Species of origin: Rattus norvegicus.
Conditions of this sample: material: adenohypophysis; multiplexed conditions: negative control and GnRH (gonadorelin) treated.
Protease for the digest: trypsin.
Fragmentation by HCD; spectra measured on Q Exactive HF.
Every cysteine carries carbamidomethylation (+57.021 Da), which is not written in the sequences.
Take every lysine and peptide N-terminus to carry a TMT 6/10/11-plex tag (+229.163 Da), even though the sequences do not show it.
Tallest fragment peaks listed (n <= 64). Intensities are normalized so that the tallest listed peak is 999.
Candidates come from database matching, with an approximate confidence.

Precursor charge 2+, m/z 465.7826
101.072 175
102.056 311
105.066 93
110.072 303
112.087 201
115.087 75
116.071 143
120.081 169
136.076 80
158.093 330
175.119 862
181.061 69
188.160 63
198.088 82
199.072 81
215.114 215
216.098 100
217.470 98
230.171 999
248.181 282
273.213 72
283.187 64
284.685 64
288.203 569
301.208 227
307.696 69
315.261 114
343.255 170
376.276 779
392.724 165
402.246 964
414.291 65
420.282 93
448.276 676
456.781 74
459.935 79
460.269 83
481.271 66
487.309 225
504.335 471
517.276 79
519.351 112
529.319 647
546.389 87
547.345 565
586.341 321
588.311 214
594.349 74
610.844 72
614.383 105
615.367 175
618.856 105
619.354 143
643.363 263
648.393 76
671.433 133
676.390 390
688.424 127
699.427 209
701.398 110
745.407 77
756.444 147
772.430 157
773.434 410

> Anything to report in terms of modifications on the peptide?
Modified: yes (deamidation on N3).

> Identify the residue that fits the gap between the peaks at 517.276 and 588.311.
The match is alanine (A): gap 71.035, residue mass 71.037.

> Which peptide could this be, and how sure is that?
LAN[Deamidated]GLGR
Reliability: 0.99

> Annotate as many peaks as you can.
175.119 is y_1 | 402.246 is y_4 | 517.276 is y_5 | 588.311 is y_6 | 343.255 is b_1 | 414.291 is b_2 | 529.319 is b_3 | 586.341 is b_4 | 699.427 is b_5 | 756.444 is b_6 | 158.093 is y_1-NH3 | 215.114 is y_2-NH3 | 315.261 is a_1 | 671.433 is a_5 | 456.781 is p-H2O²⁺ | 112.087 is imm R-NH3 | 230.171 is whole tag

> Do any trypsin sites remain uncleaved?
Zero missed sites.

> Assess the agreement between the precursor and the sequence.
Since the calculated m/z is 465.7821, the error works out to +1.0 ppm.

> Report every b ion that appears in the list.
b1, b2, b3, b4, b5 and b6.

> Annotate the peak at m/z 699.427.
For m/z 699.427, the assignment is b_5: the first 5 residues (LANGL), charge 1+.